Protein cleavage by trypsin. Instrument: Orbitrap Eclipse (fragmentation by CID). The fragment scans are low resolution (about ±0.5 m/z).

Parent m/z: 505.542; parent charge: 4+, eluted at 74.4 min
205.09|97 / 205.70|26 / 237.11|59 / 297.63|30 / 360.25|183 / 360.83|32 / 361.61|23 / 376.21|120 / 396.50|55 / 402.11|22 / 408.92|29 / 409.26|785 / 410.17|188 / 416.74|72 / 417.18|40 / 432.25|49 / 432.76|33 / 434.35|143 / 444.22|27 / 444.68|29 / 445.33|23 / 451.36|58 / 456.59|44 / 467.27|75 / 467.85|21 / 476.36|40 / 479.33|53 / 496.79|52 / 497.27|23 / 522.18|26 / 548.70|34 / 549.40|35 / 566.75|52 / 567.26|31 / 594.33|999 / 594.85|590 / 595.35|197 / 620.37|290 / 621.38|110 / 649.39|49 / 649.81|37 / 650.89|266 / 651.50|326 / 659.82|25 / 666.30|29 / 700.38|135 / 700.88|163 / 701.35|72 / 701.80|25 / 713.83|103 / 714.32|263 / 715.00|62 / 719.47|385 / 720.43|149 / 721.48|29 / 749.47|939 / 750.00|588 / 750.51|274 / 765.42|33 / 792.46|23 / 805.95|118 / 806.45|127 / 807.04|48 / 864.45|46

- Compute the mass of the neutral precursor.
  With 1.00728 as the proton mass, (m/z − 1.00728) × 4 = 2018.139 Da.

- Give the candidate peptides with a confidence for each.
  * [TMTpro]-APFVLPRPDEALPHR (confidence 99%)

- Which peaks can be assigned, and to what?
  y3 409.26
y3²⁺ 205.09
y4 522.18
y8²⁺ 467.85
y10²⁺ 594.33
y11²⁺ 650.89
y11³⁺ 434.35
y12²⁺ 700.88
b1 376.21
b3 620.37
b4 719.47
b4²⁺ 360.25
b9²⁺ 649.39
b10²⁺ 714.32
b11²⁺ 749.47
b12²⁺ 806.45
y3 isotope 410.17
b3 isotope 621.38
b4 isotope 720.43

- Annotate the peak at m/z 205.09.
  m/z 205.09 is assigned as y3²⁺, that is, the last 3 residues (PHR), charge 2+.

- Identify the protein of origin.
  acetyl-CoA C-acyltransferase (KY5_7306, A0A291QLH1), residues 123 to 137.

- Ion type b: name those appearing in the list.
  b1, b3, b4, b9, b10, b11 and b12.

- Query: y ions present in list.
  y3, y4, y8, y10, y11 and y12.